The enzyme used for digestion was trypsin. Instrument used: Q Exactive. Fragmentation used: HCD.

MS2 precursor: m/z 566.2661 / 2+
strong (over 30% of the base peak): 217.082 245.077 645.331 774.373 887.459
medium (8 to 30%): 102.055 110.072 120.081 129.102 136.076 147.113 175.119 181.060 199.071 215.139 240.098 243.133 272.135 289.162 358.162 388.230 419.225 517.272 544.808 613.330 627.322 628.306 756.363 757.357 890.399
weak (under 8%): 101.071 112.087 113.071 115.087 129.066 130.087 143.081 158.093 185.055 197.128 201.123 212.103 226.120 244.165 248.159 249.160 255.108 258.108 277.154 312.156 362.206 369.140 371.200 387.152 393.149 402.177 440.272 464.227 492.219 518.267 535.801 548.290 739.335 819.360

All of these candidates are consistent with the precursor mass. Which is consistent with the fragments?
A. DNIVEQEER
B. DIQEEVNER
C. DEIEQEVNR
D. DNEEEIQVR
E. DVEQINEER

DEIEQEVNR, labeled C. Per candidate, the matched b and y ions number 1 for A, 2 for B, 9 for C, 1 for D and 1 for E.

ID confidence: 99%
Ion assignments: b2 (245.077), y6 (774.373), a2 (217.082), y5 (645.331), y7 (887.459), y4 (517.272), y1 (175.119), y3 (388.230), y6-H2O (756.363), y2 (289.162), y5-NH3 (628.306), EI-CO internal (215.139), Imm-E (102.055), EI internal (243.133), y2-NH3 (272.135), EQ-H2O internal (240.098), b3 (358.162), y5-H2O (627.322), Imm-Q (101.071), EQ internal (258.108), EQE-H2O internal (369.140), y3-NH3 (371.200), y1-NH3 (158.093), Imm-R-NH3 (112.087), EQE internal (387.152)